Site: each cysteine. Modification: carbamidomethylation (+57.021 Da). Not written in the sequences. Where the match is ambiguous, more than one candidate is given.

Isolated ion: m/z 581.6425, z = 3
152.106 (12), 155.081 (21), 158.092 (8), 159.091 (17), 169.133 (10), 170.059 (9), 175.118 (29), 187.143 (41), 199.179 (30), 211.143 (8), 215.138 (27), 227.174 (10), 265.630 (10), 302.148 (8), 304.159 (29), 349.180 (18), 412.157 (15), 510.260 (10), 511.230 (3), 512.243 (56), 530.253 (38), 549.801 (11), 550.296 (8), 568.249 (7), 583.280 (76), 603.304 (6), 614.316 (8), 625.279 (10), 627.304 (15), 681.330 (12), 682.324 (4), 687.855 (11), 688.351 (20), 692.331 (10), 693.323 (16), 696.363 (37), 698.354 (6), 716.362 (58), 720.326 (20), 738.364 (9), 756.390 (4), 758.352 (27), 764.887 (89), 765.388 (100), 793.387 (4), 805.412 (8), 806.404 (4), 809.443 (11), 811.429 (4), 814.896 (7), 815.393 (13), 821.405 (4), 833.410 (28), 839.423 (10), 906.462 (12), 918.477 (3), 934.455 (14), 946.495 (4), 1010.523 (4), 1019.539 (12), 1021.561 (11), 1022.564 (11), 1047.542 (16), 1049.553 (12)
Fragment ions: 175.118 (y1); 349.180 (y3); 512.243 (y4); 583.280 (y5); 696.363 (y6); 809.443 (y7); 614.316 (y11^2); 687.855 (y12^2); 716.362 (y13^2); 764.887 (y14^2); 510.260 (y14^3); 215.138 (b2); 934.455 (b9); 1047.542 (b10); 158.092 (y1-17); 806.404 (y15-18^2); 720.326 (b7-18); 187.143 (a2); 906.462 (a9); 155.081 (internal PG); 199.179 (internal LL-28); 227.174 (internal LL); 302.148 (internal PGF); 765.388 (y14^2 13C)
Putative peptide: LTPGFEAPVLLAYSSR, carrying a sodium ion in place of a proton (+21.982 Da) at an undetermined site
Chance of being right: 90%
Precursor neutral mass: 1741.906 Da

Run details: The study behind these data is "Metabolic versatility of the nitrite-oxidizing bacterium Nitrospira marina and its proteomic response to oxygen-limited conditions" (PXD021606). This one is from Nitrospira marina Nb-295. Recorded for this sample: strain: Nb-295; material: cells. Digested with trypsin. Data acquired on Q Exactive.